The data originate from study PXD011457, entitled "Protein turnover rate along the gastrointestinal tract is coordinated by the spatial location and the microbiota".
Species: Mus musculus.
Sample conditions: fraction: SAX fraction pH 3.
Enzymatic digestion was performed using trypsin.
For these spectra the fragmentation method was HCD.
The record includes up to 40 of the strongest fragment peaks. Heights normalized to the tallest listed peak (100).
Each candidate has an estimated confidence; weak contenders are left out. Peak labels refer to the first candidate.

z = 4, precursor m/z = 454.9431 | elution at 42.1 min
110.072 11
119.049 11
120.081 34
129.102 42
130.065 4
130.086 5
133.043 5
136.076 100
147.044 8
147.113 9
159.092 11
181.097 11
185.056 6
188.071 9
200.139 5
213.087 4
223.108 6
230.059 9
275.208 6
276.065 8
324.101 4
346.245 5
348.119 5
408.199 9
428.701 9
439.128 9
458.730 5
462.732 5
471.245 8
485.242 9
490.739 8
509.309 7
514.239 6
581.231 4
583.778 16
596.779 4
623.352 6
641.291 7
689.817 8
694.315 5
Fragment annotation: immonium Y (136.076); immonium F (120.081); y8²⁺ (583.778); immonium H (110.072); immonium W (159.092); b3 (439.128); y10²⁺ (689.817); internal C(cam)D (276.065); y9²⁺ (641.291); immonium C(cam) (133.043); y6²⁺ (458.730); b2 (324.101); internal DP (213.087)
Match: YC(cam)DPDSYHRRDFW (prob. 0.90)
Mods: carbamidomethylation on C2
Molecular formula: C81H105N23O24S
Theoretical neutral mass: 1815.7424 Da
Bonds covered: 5 of 12
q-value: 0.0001
From protein: Splicing factor U2AF 65 kDa subunit (U2af2, P26369)
Protein positions: 463-475
Organism: Mus musculus
Order not shown by the fragments: Y1-C2, S6-Y7, H8-W13